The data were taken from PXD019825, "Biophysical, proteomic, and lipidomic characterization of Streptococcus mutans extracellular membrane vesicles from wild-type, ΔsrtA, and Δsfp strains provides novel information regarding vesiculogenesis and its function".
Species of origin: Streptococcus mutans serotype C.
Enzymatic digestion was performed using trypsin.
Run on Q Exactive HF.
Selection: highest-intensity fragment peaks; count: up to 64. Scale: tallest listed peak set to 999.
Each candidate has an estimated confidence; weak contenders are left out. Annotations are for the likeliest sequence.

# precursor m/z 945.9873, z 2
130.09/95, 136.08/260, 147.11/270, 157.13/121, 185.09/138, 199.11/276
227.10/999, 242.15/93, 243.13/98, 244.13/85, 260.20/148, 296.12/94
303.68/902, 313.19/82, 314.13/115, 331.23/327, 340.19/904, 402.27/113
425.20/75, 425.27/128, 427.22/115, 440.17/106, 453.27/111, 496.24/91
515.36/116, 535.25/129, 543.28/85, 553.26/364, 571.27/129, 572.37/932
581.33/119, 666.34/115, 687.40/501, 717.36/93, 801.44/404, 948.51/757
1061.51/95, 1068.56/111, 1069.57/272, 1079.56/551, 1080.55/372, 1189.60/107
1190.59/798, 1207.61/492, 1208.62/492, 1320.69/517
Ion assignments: 147.11 is y1; 260.20 is y2; 331.23 is y3; 402.27 is y4; 515.36 is y5; 572.37 is y6; 687.40 is y7; 801.44 is y8; 948.51 is y9; 1079.56 is y10; 1207.61 is y11; 1320.69 is y12; 571.27 is b6; 130.09 is y1-NH3; 1190.59 is y11-NH3; 440.17 is b5-H2O; 553.26 is b6-H2O; 666.34 is b7-H2O; 543.28 is a6; 185.09 is internal-SP; 199.11 is internal-PE-CO; 227.10 is internal-PE; 242.15 is internal-IQ; 243.13 is internal-EL; 296.12 is internal-SPE-H2O; 313.19 is internal-GLAA; 314.13 is internal-SPE; 340.19 is internal-PEL; 427.22 is internal-SPEL; 453.27 is internal-PELI; 581.33 is internal-PELIQ; 1208.62 is y11 13C
Peptide: GSSPELIQMFNN[+0.9840]GLAALK
P(correct): 99%
Alternative assignments: none
Modifications: deamidation on N12
Elemental formula: C83H135N21O27S
Bond coverage: 12 of 17
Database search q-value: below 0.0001
Taxon: Streptococcus mutans
Observed mass: 1889.960 Da
Residues the ladder does not order: G1-L6